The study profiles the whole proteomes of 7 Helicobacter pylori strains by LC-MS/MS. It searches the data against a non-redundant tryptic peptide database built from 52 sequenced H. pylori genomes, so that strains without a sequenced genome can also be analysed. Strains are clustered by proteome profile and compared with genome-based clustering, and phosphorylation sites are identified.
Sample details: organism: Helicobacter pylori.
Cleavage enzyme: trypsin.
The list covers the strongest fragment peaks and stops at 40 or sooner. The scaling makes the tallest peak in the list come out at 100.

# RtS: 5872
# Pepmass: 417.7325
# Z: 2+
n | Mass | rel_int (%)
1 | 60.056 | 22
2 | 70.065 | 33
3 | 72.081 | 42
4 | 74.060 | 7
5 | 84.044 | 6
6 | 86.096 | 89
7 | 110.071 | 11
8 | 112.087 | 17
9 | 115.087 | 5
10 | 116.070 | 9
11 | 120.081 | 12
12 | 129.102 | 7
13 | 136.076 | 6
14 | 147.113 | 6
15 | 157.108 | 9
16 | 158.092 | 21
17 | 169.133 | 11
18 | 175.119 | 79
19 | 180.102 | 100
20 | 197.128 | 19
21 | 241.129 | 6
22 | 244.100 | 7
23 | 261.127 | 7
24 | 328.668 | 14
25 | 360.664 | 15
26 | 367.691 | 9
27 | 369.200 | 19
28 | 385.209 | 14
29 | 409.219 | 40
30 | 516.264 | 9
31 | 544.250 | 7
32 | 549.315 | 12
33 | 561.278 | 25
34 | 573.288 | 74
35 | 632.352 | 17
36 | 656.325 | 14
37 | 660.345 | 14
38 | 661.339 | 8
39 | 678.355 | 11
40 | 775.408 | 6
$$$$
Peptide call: REAFGVR [98%]
Modified residues: none
Calculated mass: 833.4508 Da
Backbone bonds with an ion: 4 of 6
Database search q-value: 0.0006
Ions assigned:
| m/z | ion |
|---|---|
| 175.12 | y(1) |
| 549.32 | y(5) |
| 678.36 | y(6) |
| 561.28 | b(5) |
| 660.35 | b(6) |
| 157.11 | y(1)-18 |
| 158.09 | y(1)-17 |
| 544.25 | b(5)-17 |
| 632.35 | a(6) |
| 409.22 | precursor-17(2+) |
| 72.08 | immonium V |
| 84.04 | immonium E-18 |
| 112.09 | immonium R-17 |
| 120.08 | immonium F |